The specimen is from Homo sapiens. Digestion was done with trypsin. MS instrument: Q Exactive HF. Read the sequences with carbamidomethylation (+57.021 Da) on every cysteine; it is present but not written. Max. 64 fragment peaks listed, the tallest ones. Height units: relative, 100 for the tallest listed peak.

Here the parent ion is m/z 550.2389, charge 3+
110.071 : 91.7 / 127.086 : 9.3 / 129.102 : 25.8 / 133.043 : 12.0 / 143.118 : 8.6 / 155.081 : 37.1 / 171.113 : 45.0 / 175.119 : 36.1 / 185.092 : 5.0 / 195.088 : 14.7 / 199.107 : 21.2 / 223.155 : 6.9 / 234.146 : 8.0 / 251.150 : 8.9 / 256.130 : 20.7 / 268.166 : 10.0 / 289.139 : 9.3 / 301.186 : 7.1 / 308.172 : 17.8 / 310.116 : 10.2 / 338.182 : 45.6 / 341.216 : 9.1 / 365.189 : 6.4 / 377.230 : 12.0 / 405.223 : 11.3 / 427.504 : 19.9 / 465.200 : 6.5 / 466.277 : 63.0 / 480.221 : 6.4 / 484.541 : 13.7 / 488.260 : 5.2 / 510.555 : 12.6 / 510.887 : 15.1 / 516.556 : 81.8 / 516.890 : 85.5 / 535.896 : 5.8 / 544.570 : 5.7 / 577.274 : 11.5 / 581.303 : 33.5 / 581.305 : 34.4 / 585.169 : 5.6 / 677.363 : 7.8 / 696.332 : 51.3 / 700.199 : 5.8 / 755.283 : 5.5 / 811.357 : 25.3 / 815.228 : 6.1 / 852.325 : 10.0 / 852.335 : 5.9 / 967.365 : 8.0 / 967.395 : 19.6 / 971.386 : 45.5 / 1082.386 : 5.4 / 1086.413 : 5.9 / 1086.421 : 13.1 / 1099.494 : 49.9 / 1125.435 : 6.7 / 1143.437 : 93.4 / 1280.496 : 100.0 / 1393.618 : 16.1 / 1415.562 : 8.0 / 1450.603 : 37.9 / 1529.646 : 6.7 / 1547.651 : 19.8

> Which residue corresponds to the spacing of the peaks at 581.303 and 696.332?
Gap: 115.029 | Match: aspartate (D) | Residue mass: 115.027

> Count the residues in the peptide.
14 residues in total.

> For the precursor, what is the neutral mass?
1647.695 Da = 3 × (m/z − 1.00728).

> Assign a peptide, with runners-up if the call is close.
#1 TPGLHGDCDDDKYR	0.99

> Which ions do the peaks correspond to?
1280.50,y10
1143.44,y9
110.07,immonium H
516.89,y13^3 iso1
516.56,y13^3
466.28,y3
696.33,y5
338.18,y2
971.39,y7
171.11,a2
1450.60,y12
155.08,int PG
175.12,y1
581.30,y4
811.36,y6
199.11,b2
256.13,b3
1547.65,y13
308.17,int GLH
195.09,int HG
133.04,immonium C(cam)
577.27,int PGLHGD
405.22,int PGLH
310.12,int HGD
268.17,int PGL
127.09,int PG-CO
251.15,int LH
223.16,int LH-CO
1529.65,y13-H2O
1125.44,y9-H2O
465.20,y11^3
1086.41,y8
488.26,b5-H2O